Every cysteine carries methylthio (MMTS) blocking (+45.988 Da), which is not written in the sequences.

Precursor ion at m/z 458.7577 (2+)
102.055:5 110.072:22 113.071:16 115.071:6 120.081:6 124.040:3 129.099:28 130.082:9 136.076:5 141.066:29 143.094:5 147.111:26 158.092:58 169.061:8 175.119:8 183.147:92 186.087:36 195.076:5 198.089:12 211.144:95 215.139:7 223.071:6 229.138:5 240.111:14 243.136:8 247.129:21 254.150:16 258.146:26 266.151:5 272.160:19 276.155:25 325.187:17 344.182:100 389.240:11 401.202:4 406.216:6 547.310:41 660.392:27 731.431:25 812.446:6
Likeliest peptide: NAAISAIEK
Match confidence: 0.99
Mass error: -1.9 ppm | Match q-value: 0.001 | Observed mass: 915.501 Da
Fragment assignments:
147.111 y1
276.155 y2
389.240 y3
547.310 y5
660.392 y6
731.431 y7
186.087 b2
258.146 y2-H2O
169.061 b2-NH3
158.092 a2
254.150 internal AIS-H2O
272.160 internal AIS
401.202 internal SAIE
102.055 E immonium

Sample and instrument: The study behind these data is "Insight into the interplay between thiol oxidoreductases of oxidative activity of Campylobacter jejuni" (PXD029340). Origin (species): Campylobacter jejuni subsp. jejuni 81116. Recorded for this sample: strain: 81116; genome: CP000814; material: cells; extract: periplasmic proteins (osmotic shock, TCA precipitation); medium: BHI with 5% fetal bovine serum; time: 16-18 h; setting: microaerobic, 37 °C. enzyme=trypsin. The instrument used was Q Exactive.